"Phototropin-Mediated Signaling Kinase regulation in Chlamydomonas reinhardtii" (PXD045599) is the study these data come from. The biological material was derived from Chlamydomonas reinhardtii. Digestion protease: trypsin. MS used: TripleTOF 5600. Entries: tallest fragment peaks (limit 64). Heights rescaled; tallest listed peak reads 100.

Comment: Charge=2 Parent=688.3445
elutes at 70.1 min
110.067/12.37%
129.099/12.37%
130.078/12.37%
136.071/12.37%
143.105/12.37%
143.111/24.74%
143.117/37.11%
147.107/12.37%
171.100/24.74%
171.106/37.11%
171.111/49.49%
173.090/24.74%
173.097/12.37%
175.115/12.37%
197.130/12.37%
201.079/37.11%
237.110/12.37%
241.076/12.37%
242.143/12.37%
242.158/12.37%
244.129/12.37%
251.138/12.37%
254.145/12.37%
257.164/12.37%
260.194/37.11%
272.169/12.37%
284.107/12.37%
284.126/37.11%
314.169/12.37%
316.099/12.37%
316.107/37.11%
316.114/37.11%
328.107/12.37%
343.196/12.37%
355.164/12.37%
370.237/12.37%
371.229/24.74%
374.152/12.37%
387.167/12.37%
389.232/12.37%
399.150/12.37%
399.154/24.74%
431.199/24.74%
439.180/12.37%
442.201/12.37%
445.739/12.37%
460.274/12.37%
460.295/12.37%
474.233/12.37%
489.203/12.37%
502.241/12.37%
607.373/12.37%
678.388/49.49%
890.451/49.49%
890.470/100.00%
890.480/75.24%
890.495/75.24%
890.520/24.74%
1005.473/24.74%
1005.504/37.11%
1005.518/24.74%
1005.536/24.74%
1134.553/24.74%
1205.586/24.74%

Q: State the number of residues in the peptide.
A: 13 residues long.

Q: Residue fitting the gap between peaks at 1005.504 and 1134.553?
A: Difference 129.049, in line with glutamate (E) (residue mass 129.043).

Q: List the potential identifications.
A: GLAEDPDAFAELK
ID confidence: secure, 99%
Other possibilities: none

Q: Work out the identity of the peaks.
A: 260.194 (y2); 389.232 (y3); 460.274 (y4); 678.388 (y6); 890.470 (y8); 445.739 (y8²⁺); 1005.504 (y9); 1134.553 (y10); 1205.586 (y11); 171.111 (b2); 371.229 (y3-H2O); 143.117 (a2); 284.126 (int. PDA); 316.114 (int. AED); 399.154 (int. DPDA); 431.199 (int. PDAF)